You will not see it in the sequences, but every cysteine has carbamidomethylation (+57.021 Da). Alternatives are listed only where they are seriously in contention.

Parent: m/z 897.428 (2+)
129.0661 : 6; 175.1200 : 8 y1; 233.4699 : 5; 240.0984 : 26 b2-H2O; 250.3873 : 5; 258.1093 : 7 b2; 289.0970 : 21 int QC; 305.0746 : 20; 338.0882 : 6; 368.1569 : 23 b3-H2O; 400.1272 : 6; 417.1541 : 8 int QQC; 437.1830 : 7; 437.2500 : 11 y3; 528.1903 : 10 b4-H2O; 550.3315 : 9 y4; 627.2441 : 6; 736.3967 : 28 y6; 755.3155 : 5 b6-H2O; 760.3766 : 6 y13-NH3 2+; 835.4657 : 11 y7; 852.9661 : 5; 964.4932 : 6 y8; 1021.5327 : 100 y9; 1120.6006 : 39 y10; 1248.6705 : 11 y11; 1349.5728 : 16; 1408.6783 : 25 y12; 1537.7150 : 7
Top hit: EQQCQVGEVGEIYVR
Match probability: 0.99
Other contenders: n/a
Molecular formula: C75H120N22O27S; Calculated monoisotopic mass: 1792.8414 Da; Explained intensity: 80%; Bonds covered: 11 of 14; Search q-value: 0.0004; Source protein: Alpha-aminoadipate reductase (SMACR_01210, A0A8S8ZNX2); Protein positions: 395-409; Protein's organism: Sordaria macrospora; Precursor neutral mass: 1792.841 Da; Order taken from the database: E1-Q2, G10-E11, Y13-V14

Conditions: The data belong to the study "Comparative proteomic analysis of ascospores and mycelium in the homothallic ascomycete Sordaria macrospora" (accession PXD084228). Sample source (organism): Sordaria macrospora. The sample: genotype: wild type; medium: SWG medium. The peptides result from digestion with trypsin. Fragment spectra were generated by HCD and measured on Q Exactive HF.